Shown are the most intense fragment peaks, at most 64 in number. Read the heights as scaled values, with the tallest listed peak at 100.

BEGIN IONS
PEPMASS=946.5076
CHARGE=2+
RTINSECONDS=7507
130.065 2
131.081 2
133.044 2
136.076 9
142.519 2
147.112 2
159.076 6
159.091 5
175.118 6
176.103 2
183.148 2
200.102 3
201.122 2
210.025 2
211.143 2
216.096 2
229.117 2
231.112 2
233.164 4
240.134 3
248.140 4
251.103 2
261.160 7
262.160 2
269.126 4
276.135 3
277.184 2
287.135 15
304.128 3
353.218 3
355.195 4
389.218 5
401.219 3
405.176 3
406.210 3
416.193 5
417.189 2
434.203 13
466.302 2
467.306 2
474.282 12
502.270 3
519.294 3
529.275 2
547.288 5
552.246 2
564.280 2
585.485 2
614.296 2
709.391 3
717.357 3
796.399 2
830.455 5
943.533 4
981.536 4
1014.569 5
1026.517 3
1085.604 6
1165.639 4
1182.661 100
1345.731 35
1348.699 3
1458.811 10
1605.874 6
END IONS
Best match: SAQFLYPAALLQDLWR
Match probability: 99%
Modifications: none | Calculated monoisotopic mass: 1890.9992 Da | Precursor mass error: +0.8 ppm | Taxon: Ovis aries | Precursor neutral mass: 1891.001 Da
Fragment ions:
131.08 → a2
136.08 → imm(Y)
159.08 → b2
159.09 → imm(W)
175.12 → y1
200.10 → internal AQ
201.12 → internal DL-CO
229.12 → internal DL
233.16 → internal FL-CO
240.13 → internal PAA
248.14 → internal QF-CO
261.16 → internal FL
269.13 → b3-H2O
276.14 → internal QF
287.14 → b3
353.22 → internal PAAL
389.22 → internal QFL
406.21 → a4
416.19 → b4-H2O
434.20 → b4
466.30 → internal PAALL
474.28 → y3
519.29 → a5
529.28 → b5-H2O
547.29 → b5
830.46 → y6
943.53 → y7
1014.57 → y8
1085.60 → y9
1165.64 → y10-NH3
1182.66 → y10
1345.73 → y11
1458.81 → y12
1605.87 → y13

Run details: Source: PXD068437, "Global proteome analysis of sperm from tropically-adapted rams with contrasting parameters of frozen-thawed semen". Derived from Ovis aries. Sample conditions: strain: hair sheep. Enzyme used for proteolysis: trypsin. Spectra from Q Exactive Plus.